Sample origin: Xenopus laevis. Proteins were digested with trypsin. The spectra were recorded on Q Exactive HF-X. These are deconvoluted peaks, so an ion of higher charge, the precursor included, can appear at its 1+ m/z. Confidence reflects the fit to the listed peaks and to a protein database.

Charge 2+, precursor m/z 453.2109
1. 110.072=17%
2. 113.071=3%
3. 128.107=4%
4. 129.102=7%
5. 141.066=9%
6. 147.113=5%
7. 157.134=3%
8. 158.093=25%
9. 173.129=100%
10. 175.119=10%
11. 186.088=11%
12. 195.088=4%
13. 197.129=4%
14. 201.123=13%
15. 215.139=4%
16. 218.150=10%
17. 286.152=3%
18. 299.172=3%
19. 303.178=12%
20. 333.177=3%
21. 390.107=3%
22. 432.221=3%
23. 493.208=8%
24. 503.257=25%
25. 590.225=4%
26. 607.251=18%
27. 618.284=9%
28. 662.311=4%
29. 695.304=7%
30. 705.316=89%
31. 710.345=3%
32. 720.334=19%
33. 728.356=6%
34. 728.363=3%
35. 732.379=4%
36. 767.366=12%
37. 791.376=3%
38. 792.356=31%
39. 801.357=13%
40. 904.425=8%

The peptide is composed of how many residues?
It contains 8 residues.

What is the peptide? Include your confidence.
NALNC[Carbamidomethyl]DAK, 0.99

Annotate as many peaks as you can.
y1 (147.113), y2 (218.150), y3 (333.177), y4 (493.208), y5 (607.251), y6 (720.334), y7 (791.376), b2 (186.088), b3 (299.172), y1-H2O (129.102), y2-NH3 (201.123), y5-NH3 (590.225), a2 (158.093), internal NC[Carbamidomethyl]D (390.107)

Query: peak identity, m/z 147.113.
At m/z 147.113 the ion is y1, which denotes the last residue (K), charge 1+.

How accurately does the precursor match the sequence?
The mass error is 0.0 ppm, as the calculated m/z is 453.2109.

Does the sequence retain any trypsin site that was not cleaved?
Count: 0.

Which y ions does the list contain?
y1, y2, y3, y4, y5, y6 and y7.